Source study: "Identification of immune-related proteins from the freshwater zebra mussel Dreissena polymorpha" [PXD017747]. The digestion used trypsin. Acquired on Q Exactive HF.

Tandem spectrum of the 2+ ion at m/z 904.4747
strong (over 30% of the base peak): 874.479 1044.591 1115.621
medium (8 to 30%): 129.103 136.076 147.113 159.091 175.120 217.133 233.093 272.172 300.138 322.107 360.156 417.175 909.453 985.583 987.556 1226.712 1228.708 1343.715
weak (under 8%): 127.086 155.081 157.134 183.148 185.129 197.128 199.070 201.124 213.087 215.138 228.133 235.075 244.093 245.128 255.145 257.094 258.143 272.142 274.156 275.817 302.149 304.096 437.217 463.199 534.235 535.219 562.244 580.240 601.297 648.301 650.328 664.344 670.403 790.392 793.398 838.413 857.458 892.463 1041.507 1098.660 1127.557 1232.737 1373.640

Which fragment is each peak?
- 874.48: y8
- 1115.62: y11
- 1044.59: y10
- 360.16: int PFD
- 136.08: imm Y
- 175.12: y1
- 417.18: int GPFD
- 1228.71: y12
- 300.14: b3-H2O
- 217.13: int PF-CO
- 1343.72: y13
- 272.17: y2
- 987.56: y9
- 245.13: int PF
- 157.13: int LA-CO
- 127.09: int GP-CO
- 580.24: b5
- 155.08: int GP
- 255.15: y2-NH3
- 185.13: int LA
- 857.46: y8-NH3
- 601.30: int PFDLAG
- 664.34: y6
- 302.15: int GPF

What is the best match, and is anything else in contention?
1. YGPFDLAGIPIGAYTPR (high)

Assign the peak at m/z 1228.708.
Identity of m/z 1228.708: y12 - the last 12 residues (LAGIPIGAYTPR), charge 1+.

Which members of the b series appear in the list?
b5.

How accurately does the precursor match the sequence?
Compared with the calculated m/z (904.4725), the error amounts to +2.4 ppm.

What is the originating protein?
Metallo-beta-lactamase domain-containing protein (DPMN_092300, A0A9D4L3P1), residues 315 to 331; the same sequence is also encoded elsewhere (other genes: 3).